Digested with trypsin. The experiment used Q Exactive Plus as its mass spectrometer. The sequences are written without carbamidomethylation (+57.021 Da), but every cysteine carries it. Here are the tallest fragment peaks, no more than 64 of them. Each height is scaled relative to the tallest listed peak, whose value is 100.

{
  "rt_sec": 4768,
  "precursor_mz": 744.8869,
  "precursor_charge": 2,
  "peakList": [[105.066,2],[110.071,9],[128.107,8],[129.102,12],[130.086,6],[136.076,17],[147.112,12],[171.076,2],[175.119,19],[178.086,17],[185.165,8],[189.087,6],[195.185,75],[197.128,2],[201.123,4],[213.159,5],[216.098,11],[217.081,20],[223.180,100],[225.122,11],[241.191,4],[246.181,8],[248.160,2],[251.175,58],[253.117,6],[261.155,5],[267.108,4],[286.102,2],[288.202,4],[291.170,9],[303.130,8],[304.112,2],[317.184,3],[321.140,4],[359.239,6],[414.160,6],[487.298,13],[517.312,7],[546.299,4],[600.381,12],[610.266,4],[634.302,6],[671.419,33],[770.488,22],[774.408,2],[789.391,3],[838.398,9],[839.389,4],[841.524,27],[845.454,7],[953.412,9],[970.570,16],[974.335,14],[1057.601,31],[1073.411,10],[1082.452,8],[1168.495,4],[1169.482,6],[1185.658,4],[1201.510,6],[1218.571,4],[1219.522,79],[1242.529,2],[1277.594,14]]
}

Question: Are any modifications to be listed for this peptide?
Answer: No, there is none to report.

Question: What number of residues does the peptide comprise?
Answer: Length: 14 residues.

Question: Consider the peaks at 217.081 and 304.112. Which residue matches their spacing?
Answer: Between the peaks lies a gap of 87.031, matching serine (S), for which the residue mass is 87.032.

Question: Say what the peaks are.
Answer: 175.119 [y1] | 288.202 [y2] | 359.239 [y3] | 487.298 [y4] | 600.381 [y5] | 671.419 [y6] | 770.488 [y7] | 841.524 [y8] | 970.570 [y9] | 1057.601 [y10] | 1185.658 [y11] | 217.081 [b2] | 304.112 [b3] | 286.102 [b3-H2O] | 414.160 [b4-H2O] | 189.087 [a2] | 303.130 [int(SQS)]

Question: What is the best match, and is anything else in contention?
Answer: {"TDSQSEAVAIQAIR": 0.99}

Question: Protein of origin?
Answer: Arf-GAP with GTPase, ANK repeat and PH domain-containing protein 2 (Agap2, Q3UHD9), residues 919 to 932.

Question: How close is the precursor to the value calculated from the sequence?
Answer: Theory gives m/z 744.8863; the error is then +0.8 ppm.